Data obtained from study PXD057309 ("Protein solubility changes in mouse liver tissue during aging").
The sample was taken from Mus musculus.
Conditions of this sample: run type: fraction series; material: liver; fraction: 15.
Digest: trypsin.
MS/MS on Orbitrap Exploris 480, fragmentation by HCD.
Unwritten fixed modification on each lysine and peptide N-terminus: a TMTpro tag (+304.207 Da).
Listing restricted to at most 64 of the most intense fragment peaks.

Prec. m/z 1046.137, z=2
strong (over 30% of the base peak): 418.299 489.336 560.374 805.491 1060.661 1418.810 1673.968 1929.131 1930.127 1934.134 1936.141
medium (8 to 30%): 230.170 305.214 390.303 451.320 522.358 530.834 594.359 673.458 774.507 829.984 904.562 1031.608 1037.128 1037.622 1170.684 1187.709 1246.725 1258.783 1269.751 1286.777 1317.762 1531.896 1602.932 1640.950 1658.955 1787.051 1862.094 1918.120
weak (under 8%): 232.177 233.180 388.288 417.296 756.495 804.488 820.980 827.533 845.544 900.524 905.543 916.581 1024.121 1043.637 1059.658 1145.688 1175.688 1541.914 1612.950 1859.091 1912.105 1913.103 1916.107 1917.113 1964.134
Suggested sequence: LAALTAADRVPWAK
Posterior probability: 0.99
Formula: C84[13C]14H161N21[15N]4O24 | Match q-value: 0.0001 | Organism: Mus musculus | Precursor neutral mass: 2090.259 Da
Peak labels:
| m/z | ion |
|---|---|
| 305.21 | whole tag |
| 390.30 | a1 |
| 418.30 | b1 |
| 451.32 | y1 |
| 489.34 | b2 |
| 522.36 | y2 |
| 560.37 | b3 |
| 594.36 | b9^2+ |
| 673.46 | b4 |
| 756.50 | b5-18 |
| 774.51 | b5 |
| 805.49 | y4 |
| 820.98 | b13^2+ |
| 827.53 | b6-18 |
| 845.54 | b6 |
| 904.56 | y5 |
| 916.58 | b7 |
| 1031.61 | b8 |
| 1037.13 | p-18^2+ |
| 1037.62 | p-17^2+ |
| 1043.64 | y6-17 |
| 1060.66 | y6 |
| 1170.68 | b9-17 |
| 1175.69 | y7 |
| 1187.71 | b9 |
| 1246.73 | y8 |
| 1258.78 | a10 |
| 1269.75 | b10-17 |
| 1286.78 | b10 |
| 1317.76 | y9 |
| 1418.81 | y10 |
| 1531.90 | y11 |
| 1602.93 | y12 |
| 1612.95 | a13 |
| 1640.95 | b13 |
| 1673.97 | y13 |